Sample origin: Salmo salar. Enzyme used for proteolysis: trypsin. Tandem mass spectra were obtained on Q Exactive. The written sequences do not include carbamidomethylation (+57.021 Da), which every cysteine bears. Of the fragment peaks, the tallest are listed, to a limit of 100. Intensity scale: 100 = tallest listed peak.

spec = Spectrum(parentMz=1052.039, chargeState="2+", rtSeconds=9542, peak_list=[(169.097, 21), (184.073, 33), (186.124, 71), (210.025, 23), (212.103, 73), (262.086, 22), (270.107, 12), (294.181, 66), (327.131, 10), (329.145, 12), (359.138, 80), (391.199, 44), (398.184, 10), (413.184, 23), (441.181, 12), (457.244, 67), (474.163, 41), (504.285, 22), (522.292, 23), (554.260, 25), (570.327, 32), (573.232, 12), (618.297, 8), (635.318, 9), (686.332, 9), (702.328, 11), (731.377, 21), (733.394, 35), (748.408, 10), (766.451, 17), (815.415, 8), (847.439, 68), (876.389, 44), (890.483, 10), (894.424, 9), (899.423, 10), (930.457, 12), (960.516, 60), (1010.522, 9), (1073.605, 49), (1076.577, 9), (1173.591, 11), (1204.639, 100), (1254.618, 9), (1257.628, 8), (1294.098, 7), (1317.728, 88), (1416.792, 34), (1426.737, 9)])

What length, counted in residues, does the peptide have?
The peptide is 17 residues long.

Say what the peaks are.
294.181 y2, 457.244 y3, 570.327 y4, 733.394 y5, 847.439 y6, 960.516 y7, 1073.605 y8, 1204.639 y9, 1317.728 y10, 1416.792 y11, 329.145 b3, 899.423 b8, 186.124 a2, 212.103 int(PN), 262.086 int(NM(ox)), 327.131 int(DPN), 359.138 int(PNM(ox)), 391.199 int(LNY), 474.163 int(DPNM(ox)), 554.260 int(NYLY), 702.328 int(PNM(ox)VLM)

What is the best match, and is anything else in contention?
NVDPNM(ox)VLMLLNYLYFK, very strong, 99%

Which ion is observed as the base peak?
m/z 1204.639 is due to y9, that is, the last 9 residues (MLLNYLYFK), charge 1+.

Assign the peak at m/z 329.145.
Ion b3 is the peak at m/z 329.145: the first 3 residues (NVD), charge 1+.

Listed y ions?
y2, y3, y4, y5, y6, y7, y8, y9, y10 and y11.

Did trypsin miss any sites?
No, none.